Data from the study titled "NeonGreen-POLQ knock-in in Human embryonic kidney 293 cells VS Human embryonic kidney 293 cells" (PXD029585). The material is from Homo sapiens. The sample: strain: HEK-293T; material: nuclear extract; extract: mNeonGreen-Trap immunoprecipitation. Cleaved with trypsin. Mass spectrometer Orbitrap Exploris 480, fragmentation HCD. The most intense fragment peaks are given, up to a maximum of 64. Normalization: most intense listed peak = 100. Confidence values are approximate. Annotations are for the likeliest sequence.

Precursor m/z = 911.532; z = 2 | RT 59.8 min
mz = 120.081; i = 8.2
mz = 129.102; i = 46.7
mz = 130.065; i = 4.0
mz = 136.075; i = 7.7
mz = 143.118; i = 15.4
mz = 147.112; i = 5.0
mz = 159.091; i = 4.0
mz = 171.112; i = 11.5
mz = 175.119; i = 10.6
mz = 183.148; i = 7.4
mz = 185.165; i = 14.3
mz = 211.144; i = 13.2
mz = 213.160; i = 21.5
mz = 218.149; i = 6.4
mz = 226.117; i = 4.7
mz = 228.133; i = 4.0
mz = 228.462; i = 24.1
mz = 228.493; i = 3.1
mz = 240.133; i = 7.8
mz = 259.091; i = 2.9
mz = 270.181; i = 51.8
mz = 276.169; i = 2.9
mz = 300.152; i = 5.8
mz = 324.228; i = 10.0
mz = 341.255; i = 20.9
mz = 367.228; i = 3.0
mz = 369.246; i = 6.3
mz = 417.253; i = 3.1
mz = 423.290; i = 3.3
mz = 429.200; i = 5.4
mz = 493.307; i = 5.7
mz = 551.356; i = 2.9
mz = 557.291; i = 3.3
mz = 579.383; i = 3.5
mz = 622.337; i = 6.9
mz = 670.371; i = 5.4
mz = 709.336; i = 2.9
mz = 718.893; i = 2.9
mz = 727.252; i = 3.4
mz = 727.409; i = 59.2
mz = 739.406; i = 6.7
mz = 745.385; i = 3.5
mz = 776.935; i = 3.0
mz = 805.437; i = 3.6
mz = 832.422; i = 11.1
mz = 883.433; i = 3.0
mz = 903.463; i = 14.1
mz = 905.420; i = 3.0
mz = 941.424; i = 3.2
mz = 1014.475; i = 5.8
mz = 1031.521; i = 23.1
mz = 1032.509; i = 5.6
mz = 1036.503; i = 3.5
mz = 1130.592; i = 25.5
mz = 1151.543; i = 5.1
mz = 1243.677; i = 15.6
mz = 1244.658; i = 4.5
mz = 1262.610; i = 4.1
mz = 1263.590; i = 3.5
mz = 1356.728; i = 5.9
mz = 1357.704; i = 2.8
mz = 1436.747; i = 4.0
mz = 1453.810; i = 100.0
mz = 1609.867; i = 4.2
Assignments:
143.118: internal LG-CO
171.112: internal LG
175.119: y1
183.148: internal PI-CO
185.165: a2
211.144: internal PI
213.160: b2
228.133: internal VQ
270.181: b3
324.228: internal PII
341.255: a4
369.246: b4
417.253: y3
551.356: internal PIIVQ
557.291: y10-NH3(2+)
579.383: b6
622.337: y11(2+)
670.371: y12-NH3(2+)
718.893: y13-NH3(2+)
727.409: y13(2+)
745.385: y6
776.935: y14(2+)
832.422: y7
903.463: y8
1031.521: y9
1130.592: y10
1243.677: y11
1453.810: y13
Candidate sequences:
1) VLGVPIIVQASQAEKNR	99%
Calculated mass: 1821.0472 Da; Intensity explained: 68%; Source protein: RNA-binding protein 39 (RBM39, Q14498); Residues: 218-234; Protein's organism: Homo sapiens; Residues whose order the peaks leave open: V1-L2, P5-I6, Q12-E14, K15-N16